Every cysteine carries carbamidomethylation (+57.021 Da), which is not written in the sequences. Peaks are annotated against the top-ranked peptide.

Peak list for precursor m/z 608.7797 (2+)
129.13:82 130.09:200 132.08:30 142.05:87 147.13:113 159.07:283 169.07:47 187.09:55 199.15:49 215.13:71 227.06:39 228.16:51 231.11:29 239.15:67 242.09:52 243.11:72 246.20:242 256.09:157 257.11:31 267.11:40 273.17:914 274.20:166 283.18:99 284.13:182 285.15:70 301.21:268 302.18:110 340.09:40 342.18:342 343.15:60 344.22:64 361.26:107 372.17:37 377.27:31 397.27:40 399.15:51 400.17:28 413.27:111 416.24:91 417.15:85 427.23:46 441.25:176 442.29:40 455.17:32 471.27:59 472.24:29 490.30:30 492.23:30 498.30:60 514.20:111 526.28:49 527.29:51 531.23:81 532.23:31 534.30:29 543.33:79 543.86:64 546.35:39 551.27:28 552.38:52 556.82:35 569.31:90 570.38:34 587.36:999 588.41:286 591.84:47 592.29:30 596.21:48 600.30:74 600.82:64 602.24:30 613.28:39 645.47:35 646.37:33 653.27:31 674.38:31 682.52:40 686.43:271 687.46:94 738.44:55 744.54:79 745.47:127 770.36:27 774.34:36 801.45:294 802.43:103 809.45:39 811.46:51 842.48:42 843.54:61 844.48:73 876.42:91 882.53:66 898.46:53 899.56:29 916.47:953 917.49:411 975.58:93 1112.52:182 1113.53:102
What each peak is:
- 147.13: y1
- 246.20: y2
- 361.26: y3
- 490.30: y4
- 587.36: y5
- 686.43: y6
- 801.45: y7
- 916.47: y8
- 301.21: b2
- 416.24: b3
- 531.23: b4
- 129.13: y1-H2O
- 130.09: y1-NH3
- 569.31: y5-H2O
- 898.46: y8-H2O
- 283.18: b2-H2O
- 284.13: b2-NH3
- 399.15: b3-NH3
- 514.20: b4-NH3
- 613.28: b5-NH3
- 273.17: a2
- 159.07: imm W
- 532.23: b4 M+1
- 588.41: y5 M+1
- 687.46: y6 M+1
- 802.43: y7 M+1
- 899.56: y8-H2O M+1
- 917.49: y8 M+1
Best candidate: NWDDVPEDVK - secure, 99%
Molecular formula: C53H77N13O20 | Calculated mass: 1215.5408 Da | Mass error: +3.3 ppm | Matched intensity: 59% | Backbone bonds with an ion: 8 of 9 | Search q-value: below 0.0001 | Measured neutral mass: 1215.545 Da

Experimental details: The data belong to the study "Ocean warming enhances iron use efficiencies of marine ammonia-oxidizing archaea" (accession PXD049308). The material is from Nitrosopumilus maritimus SCM1. Sample details: strain: SCM1; material: whole cells; medium: trace metal clean medium with 1 mM ammonia. Protease: trypsin. The instrument in this experiment was Orbitrap Fusion. The fragment scans are low resolution (about ±0.5 m/z).